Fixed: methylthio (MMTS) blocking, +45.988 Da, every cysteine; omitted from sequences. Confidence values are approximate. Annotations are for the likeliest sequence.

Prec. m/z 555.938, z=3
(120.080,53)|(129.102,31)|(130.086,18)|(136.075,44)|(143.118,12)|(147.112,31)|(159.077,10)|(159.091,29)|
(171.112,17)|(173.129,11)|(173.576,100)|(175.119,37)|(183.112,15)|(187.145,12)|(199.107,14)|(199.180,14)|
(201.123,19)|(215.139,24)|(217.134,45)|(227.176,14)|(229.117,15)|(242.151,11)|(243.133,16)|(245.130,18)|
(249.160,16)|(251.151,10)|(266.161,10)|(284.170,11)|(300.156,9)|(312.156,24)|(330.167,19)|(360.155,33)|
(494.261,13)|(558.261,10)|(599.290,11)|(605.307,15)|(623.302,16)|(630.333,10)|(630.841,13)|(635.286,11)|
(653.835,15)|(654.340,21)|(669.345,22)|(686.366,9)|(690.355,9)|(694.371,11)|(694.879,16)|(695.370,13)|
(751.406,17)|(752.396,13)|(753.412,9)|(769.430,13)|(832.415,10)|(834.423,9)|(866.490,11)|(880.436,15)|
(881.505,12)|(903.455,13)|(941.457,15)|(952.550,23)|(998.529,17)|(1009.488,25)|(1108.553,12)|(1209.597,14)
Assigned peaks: [(120.08, "immonium F"), (129.10, "y1-H2O"), (130.09, "y1-NH3"), (147.11, "y1"), (217.13, "a2"), (245.13, "b2"), (312.16, "y5²⁺"), (330.17, "internal-TVE"), (360.16, "b3"), (494.26, "y4"), (558.26, "b5"), (605.31, "y10²⁺"), (623.30, "y5"), (653.84, "y11²⁺"), (654.34, "y11²⁺ M+1"), (751.41, "y6"), (880.44, "y7"), (1009.49, "y8"), (1108.55, "y9"), (1209.60, "y10")]
Top candidate: PFDPTVEEKEAFEK (99%)
Mods: none
Chemical formula: C76H112N16O26
Calculated monoisotopic mass: 1664.7934 Da
Share of listed intensity explained: 38%
Backbone bonds with an ion: 10 of 13
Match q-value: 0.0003
Protein's organism: Mus musculus
Cleavage: one end was not made by the enzyme

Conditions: Organism(s): Mus musculus. Conditions of this sample: material: lacrimal gland; strain: NOR/LtJ (NOD-derived); health: Sjögren's disease model (dry eye); time: 38 weeks of age; extract: urea lysate, S-Trap tryptic digest. Digestion protease: trypsin. MS/MS on Orbitrap Fusion ETD, fragmentation by HCD.